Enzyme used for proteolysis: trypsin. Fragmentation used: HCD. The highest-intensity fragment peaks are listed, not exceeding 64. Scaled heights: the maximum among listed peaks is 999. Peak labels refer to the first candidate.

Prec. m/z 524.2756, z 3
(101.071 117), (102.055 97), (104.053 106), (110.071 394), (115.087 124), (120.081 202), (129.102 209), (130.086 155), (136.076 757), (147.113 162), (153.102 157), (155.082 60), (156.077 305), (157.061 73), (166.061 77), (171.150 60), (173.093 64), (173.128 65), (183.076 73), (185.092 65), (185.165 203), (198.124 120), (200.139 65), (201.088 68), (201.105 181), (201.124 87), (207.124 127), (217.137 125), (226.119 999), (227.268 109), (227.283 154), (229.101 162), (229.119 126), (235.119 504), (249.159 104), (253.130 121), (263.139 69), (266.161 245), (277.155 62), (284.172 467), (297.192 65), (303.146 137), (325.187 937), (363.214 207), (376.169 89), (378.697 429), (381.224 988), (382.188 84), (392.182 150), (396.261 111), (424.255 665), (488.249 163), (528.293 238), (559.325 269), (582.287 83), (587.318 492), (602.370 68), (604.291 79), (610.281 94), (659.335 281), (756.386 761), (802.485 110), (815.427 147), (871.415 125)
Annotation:
ion	m/z
y1+	147.113
y2+	284.172
y3+	381.224
y4+	528.293
y5+	659.335
y6+	756.386
y6++	378.697
y7+	871.415
b2+	226.119
b3+	325.187
b4+	424.255
b5+	587.318
b7+	815.427
y1-H2O+	129.102
y1-NH3+	130.086
y2-H2O+	266.161
y3-H2O+	363.214
a2+	198.124
a3+	297.192
a4+	396.261
a5+	559.325
internal PM-CO	201.105
internal LD-CO	201.124
internal PH-CO	207.124
internal PM	229.101
internal LD	229.119
internal PH	235.119
internal YL-CO	249.159
internal VY	263.139
internal YL	277.155
internal PMF	376.169
internal FPH	382.188
internal YLD	392.182
internal PMFPH	610.281
Q immonium	101.071
M immonium	104.053
H immonium	110.071
F immonium	120.081
Y immonium	136.076
Peptide: PQVVYLDPMFPHK (99%)
Calculated mass: 1569.8014 Da
Intensity explained: 81%
Precursor neutral mass: 1569.805 Da
Order taken from the database: P1-Q2